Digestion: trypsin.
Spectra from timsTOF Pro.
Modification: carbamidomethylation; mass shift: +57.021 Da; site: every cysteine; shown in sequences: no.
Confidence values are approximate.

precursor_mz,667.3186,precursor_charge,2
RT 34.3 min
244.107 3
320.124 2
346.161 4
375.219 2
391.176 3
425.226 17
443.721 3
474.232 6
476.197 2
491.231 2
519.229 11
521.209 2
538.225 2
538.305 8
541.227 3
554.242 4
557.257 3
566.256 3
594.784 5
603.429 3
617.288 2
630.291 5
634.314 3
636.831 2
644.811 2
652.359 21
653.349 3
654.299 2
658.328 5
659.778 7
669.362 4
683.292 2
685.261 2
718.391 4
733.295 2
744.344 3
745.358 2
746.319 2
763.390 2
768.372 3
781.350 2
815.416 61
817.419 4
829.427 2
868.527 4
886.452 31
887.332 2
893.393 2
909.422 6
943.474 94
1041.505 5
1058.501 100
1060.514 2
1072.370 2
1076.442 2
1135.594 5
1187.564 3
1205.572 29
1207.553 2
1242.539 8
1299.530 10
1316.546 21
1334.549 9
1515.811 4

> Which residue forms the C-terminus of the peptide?
Lysine, K.

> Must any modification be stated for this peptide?
No, nothing to report.

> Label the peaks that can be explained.
- y3, 425.23
- y4, 538.31
- y5, 652.36
- y6, 815.42
- y7, 886.45
- y7²⁺, 443.72
- y8, 943.47
- y9, 1058.50
- y10, 1205.57
- b6, 519.23
- b9, 909.42
- y10-H2O, 1187.56
- y10-NH3²⁺, 594.78
- y11-NH3²⁺, 630.29
- a6, 491.23
- int. FDG, 320.12

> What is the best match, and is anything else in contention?
GAFDGAYNIFMK (confidence 0.99)